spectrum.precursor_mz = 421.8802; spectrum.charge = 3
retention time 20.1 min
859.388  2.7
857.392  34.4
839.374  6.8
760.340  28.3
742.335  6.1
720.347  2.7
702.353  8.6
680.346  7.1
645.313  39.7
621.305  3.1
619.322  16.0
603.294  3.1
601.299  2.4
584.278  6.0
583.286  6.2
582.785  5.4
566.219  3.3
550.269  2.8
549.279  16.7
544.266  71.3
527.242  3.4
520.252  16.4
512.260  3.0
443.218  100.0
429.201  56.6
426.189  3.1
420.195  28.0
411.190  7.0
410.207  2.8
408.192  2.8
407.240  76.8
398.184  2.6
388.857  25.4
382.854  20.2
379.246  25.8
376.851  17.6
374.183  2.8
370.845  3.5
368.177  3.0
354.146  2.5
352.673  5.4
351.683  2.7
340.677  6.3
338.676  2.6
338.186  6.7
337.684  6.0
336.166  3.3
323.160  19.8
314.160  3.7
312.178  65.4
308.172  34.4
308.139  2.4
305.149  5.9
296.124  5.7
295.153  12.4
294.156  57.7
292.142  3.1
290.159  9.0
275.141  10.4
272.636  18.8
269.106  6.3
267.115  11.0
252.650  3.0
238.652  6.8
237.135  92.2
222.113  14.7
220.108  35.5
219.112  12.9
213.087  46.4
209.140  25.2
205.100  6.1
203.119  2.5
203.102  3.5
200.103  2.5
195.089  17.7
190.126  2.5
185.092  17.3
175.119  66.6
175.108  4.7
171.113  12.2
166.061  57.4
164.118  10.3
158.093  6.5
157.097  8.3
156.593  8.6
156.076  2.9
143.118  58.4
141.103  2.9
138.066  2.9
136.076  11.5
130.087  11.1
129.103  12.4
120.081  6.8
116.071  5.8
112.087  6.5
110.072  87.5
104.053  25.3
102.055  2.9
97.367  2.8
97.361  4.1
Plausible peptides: {"VHGIPDTTMHR": "very strong"}
Mods: none; Molecular formula: C53H86N18O16S; Monoisotopic mass: 1262.6190 Da; Intensity explained: 74%; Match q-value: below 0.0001; Protein's organism: Paracoccus denitrificans; Observed mass: 1262.619 Da
Ion assignments:
| m/z | ion |
|---|---|
| 104.053 | immonium M |
| 110.072 | immonium H |
| 112.087 | immonium R-NH3 |
| 143.118 | int. GI-CO |
| 156.593 | y2²⁺ |
| 158.093 | y1-NH3 |
| 171.113 | int. GI |
| 175.108 | int. TT-CO |
| 175.119 | y1 |
| 185.092 | int. PD-CO |
| 195.089 | int. HG |
| 203.102 | int. TT |
| 209.140 | a2 |
| 213.087 | int. PD |
| 222.113 | y3²⁺ |
| 237.135 | b2 |
| 252.650 | b5²⁺ |
| 269.106 | int. MH |
| 272.636 | y4²⁺ |
| 294.156 | b3 |
| 295.153 | y2-NH3 |
| 308.172 | int. HGI |
| 312.178 | y2 |
| 323.160 | y5²⁺ |
| 351.683 | b7-H2O²⁺ |
| 379.246 | a4 |
| 388.857 | y10³⁺ |
| 407.240 | b4 |
| 420.195 | y7-H2O²⁺ |
| 426.189 | y3-NH3 |
| 429.201 | y7²⁺ |
| 443.218 | y3 |
| 527.242 | y4-NH3 |
| 544.266 | y4 |
| 582.785 | y10²⁺ |
| 583.286 | y10²⁺+i |
| 619.322 | b6 |
| 645.313 | y5 |
| 702.353 | b7-H2O |
| 742.335 | y6-H2O |
| 760.340 | y6 |
| 857.392 | y7 |

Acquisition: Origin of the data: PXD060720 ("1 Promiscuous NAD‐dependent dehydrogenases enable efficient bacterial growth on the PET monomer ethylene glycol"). Sample species: Paracoccus denitrificans SD1. Recorded for this sample: material: cells. For digestion, trypsin was used. Peptides were fragmented with HCD and the spectra were recorded on Orbitrap Exploris 480.